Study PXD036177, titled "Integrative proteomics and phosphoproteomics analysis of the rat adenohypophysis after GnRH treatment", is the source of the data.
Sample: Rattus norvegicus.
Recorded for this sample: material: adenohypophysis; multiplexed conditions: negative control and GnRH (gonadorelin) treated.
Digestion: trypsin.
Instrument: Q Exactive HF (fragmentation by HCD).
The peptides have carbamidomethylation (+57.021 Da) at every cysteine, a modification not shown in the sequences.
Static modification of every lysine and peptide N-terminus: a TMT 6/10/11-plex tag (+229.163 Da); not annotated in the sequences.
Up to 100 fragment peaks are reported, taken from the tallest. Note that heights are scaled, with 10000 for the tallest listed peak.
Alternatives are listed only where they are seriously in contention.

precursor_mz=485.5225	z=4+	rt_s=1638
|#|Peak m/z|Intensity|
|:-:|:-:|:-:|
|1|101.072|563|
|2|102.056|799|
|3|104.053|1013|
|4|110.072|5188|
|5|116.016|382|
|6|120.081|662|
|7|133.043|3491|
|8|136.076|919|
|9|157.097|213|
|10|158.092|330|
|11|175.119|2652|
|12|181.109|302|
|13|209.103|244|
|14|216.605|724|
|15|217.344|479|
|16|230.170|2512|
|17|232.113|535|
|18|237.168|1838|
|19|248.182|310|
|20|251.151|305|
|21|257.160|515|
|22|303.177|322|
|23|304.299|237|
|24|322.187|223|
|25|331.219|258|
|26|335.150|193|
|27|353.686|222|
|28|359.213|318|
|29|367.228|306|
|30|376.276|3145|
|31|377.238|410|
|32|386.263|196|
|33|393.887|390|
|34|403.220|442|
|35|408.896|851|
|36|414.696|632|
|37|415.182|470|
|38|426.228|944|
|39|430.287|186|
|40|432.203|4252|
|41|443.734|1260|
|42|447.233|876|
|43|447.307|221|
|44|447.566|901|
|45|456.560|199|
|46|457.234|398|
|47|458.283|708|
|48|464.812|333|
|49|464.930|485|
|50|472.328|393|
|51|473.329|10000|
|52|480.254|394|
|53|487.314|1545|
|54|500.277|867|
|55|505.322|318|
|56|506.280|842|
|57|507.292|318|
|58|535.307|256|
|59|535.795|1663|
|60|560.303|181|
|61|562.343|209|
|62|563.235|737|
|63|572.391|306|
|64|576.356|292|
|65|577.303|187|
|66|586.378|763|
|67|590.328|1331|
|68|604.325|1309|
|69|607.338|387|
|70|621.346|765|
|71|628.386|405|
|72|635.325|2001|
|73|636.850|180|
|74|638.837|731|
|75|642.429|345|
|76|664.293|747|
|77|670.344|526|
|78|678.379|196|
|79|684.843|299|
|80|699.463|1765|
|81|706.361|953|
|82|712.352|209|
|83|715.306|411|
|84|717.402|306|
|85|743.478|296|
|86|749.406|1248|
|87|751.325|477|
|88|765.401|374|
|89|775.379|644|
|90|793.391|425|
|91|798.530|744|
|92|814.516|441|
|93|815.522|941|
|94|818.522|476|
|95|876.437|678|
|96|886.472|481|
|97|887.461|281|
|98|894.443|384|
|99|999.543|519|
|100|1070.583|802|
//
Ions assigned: [(376.276, "y(1)"), (473.329, "y(2)"), (237.168, "y(2)(2+)"), (572.391, "y(3)"), (359.213, "b(1)"), (458.283, "b(2)"), (621.346, "b(3)"), (749.406, "b(4)"), (886.472, "b(5)"), (443.734, "b(5)(2+)"), (999.543, "b(6)"), (500.277, "b(6)(2+)"), (1070.583, "b(7)"), (535.795, "b(7)(2+)"), (604.325, "b(8)(2+)"), (403.220, "b(8)(3+)"), (456.560, "b(9)(3+)"), (331.219, "a(1)"), (430.287, "a(2)"), (322.187, "internal HLA"), (101.072, "Q immonium"), (102.056, "E immonium"), (110.072, "H immonium"), (133.043, "C(cam) immonium"), (136.076, "Y immonium"), (230.170, "tag ion")]
Plausible peptides:
1) EVYQHLAHCVPK, 99%
Modified residues: only the fixed ones
Chemical formula: C82[13C]8H141N21[15N]2O22S
Error: +3.0 ppm
Explained intensity: 47%
Precursor neutral mass: 1938.061 Da
Order not shown by the fragments: none
Apparently also in the isolation window: FEEASTMPCR [z=3] - y(1) 175.119, y(2) 335.150, y(3) 432.203, b(2) 506.280, b(3) 635.325, y(5) 664.293, b(4) 706.361, y(6) 751.325, b(5) 793.391, b(6) 894.443